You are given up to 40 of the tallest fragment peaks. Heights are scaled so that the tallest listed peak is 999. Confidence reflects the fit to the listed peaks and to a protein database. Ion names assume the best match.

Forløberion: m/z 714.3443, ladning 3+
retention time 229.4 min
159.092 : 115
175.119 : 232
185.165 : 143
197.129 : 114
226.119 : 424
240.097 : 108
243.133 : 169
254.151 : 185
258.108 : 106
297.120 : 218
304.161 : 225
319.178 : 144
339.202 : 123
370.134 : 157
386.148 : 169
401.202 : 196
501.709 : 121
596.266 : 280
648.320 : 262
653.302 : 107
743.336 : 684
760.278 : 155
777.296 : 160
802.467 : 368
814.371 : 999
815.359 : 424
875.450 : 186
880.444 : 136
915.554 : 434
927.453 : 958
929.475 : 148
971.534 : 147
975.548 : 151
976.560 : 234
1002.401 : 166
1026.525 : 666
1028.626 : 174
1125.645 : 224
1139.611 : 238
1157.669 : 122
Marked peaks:
175.119 → y1+
226.119 → int(PQ)
304.161 → y2+
339.202 → int(PQI)
386.148 → int(C[Carbamidomethyl]PQ)
501.709 → b8++
596.266 → y4+
743.336 → y5+
760.278 → b6-NH3+
777.296 → b6+
814.371 → y6+
927.453 → y7+
1026.525 → y8+
1139.611 → y9+
Ranked matches:
1. [Carbamyl]-EANMKC[Carbamidomethyl]PQIVIAFYEER, 99%
PTMs: carbamylation on the N-terminus and carbamidomethylation on C6; Theoretical neutral mass: 2140.0081 Da; Share of listed intensity explained: 52%; Bond coverage: 9 of 16; Protein match: Chromobox protein homolog 3 (CBX3, Q13185); Order not fixed by the main ion series: E1-C6, P7-Q8, Y14-E15

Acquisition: The sample analysed here came from Homo sapiens. Sample details: strain: LoVo. Proteins were digested with trypsin. MS/MS fragmentation: HCD.